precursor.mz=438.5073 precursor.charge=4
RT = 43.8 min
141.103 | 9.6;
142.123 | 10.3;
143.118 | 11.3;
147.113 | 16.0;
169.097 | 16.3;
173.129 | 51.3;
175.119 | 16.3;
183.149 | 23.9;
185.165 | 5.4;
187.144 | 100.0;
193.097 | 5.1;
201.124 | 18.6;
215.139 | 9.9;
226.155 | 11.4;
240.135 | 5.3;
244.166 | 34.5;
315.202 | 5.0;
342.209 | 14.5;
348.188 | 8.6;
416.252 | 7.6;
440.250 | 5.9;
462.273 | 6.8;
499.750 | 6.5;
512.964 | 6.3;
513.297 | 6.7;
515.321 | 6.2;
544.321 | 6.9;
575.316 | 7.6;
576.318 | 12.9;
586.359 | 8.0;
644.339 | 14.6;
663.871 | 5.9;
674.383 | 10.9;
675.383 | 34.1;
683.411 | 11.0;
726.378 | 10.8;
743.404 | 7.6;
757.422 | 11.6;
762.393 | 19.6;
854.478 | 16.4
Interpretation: TIPITREEKPAVTAPK
Reliability: high
Alternatives: none found
Mods: none; Elemental formula: C78H135N21O24; Monoisotopic mass: 1749.9989 Da; Intensity explained: 43%; Bonds covered: 9 of 15; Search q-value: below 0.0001; Source protein: Alpha-crystallin B chain (CRYAB, F6SYI2); Protein's organism: Equus caballus; Observed mass: 1750.000 Da; Order not fixed by the main ion series: T1-I2, P3-I4, T5-K9
Peak assignments: a2 = 187.144, y2 = 244.166, y1 = 147.113, y7++ = 342.209, y2-H2O = 226.155, y7 = 683.411, PITREE internal = 726.378, b2 = 215.139, y6 = 586.359, y4 = 416.252, y14+++ M+1 = 513.297, y14+++ = 512.964, y5 = 515.321, PAVTA internal = 440.250, y12++ = 663.871, y3 = 315.202

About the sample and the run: The sample was taken from Equus caballus. The proteins underwent trypsin digestion. Fragmentation by HCD.